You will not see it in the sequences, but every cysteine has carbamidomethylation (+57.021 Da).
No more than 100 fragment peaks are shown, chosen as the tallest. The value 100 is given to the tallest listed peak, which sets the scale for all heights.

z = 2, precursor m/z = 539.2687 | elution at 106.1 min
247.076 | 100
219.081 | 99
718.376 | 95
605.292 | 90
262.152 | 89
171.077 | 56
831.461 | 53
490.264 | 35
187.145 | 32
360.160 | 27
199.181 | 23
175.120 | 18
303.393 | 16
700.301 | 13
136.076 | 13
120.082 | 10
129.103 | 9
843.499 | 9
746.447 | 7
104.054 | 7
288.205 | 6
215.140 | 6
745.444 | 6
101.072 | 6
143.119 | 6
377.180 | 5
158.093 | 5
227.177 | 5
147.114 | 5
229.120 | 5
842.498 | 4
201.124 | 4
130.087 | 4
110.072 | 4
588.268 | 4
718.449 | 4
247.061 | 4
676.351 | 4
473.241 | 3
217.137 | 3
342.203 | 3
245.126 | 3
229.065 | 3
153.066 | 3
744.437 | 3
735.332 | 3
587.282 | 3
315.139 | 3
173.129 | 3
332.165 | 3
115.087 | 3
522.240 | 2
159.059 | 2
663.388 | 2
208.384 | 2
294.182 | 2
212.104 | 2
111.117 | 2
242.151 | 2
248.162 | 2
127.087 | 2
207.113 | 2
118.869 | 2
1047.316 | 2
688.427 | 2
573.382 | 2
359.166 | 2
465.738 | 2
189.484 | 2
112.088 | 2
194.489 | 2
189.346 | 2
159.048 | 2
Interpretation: DMLIDLDSR
Confidence in the match: confident, 99%
Competing matches: none found
Mods: none
Chemical formula: C44H76N12O17S
Monoisotopic mass: 1076.5172 Da
Mass error: +5.2 ppm
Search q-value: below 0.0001
Protein: Small ribosomal subunit protein mS25 (mRpS25, Q9VY28)
Precursor neutral mass: 1076.523 Da
Order not shown by the fragments: D1-M2
Assigned peaks: 104.054 (Imm-M), 112.088 (Imm-R-NH3), 158.093 (y1-NH3), 175.120 (y1), 199.181 (int. LI-CO), 201.124 (int. ID-CO), 219.081 (a2), 227.177 (int. LI), 229.065 (b2-H2O), 229.120 (int. ID), 245.126 (y2-NH3), 247.076 (b2), 262.152 (y2), 332.165 (a3), 342.203 (int. LID), 359.166 (y3-H2O), 360.160 (b3), 377.180 (y3), 473.241 (b4), 490.264 (y4), 587.282 (y5-H2O), 588.268 (b5), 605.292 (y5), 718.376 (y6), 831.461 (y7)

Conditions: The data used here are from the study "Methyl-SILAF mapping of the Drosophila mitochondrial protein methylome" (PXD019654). The sample was prepared from Drosophila melanogaster. Proteolytic enzyme: trypsin. Fragmented using HCD.